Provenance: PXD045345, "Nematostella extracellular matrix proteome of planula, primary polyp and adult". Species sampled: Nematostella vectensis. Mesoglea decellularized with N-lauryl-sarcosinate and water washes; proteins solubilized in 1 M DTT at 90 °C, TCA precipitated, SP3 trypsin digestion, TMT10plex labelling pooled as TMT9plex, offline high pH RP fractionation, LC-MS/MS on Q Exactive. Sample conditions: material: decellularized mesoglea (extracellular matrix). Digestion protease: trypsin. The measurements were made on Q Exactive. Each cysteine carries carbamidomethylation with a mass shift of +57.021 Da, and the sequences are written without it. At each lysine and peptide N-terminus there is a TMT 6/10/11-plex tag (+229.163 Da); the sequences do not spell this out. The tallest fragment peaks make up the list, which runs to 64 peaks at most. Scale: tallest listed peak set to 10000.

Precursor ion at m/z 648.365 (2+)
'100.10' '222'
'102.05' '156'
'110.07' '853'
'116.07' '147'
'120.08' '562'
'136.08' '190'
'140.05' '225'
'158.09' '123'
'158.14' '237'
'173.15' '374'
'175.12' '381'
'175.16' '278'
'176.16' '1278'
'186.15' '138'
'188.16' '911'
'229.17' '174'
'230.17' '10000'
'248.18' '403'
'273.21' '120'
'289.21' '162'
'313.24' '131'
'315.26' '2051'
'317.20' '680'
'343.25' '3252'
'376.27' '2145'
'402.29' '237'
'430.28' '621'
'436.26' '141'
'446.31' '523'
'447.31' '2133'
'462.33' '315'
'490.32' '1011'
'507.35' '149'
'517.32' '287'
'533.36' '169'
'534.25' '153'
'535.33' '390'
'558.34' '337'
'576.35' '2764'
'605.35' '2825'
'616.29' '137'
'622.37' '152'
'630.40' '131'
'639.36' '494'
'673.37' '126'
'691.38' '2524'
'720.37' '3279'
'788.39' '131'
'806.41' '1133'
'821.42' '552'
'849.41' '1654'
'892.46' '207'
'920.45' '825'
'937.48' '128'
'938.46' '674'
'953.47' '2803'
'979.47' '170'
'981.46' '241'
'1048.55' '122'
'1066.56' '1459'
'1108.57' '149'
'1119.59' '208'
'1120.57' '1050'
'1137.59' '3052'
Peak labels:
| m/z | ion |
|---|---|
| 376.27 | y1+ |
| 447.31 | y2+ |
| 576.35 | y3+ |
| 691.38 | y4+ |
| 806.41 | y5+ |
| 953.47 | y6+ |
| 343.25 | b1+ |
| 490.32 | b2+ |
| 605.35 | b3+ |
| 720.37 | b4+ |
| 849.41 | b5+ |
| 920.45 | b6+ |
| 430.28 | y2-NH3+ |
| 558.34 | y3-H2O+ |
| 673.37 | y4-H2O+ |
| 788.39 | y5-H2O+ |
| 315.26 | a1+ |
| 462.33 | a2+ |
| 821.42 | a5+ |
| 892.46 | a6+ |
| 639.36 | prec-H2O++ |
| 102.05 | immonium E |
| 120.08 | immonium F |
| 230.17 | whole tag |
What it could be:
1. LFDDEAK	99%
Chemical formula: C53[13C]8H96N10[15N]2O18
Source protein: Tight junction protein ZO-1 (NEMVEDRAFT_v1g242549, A7S398)
Observed mass: 1294.715 Da
Stretches of unproven order: none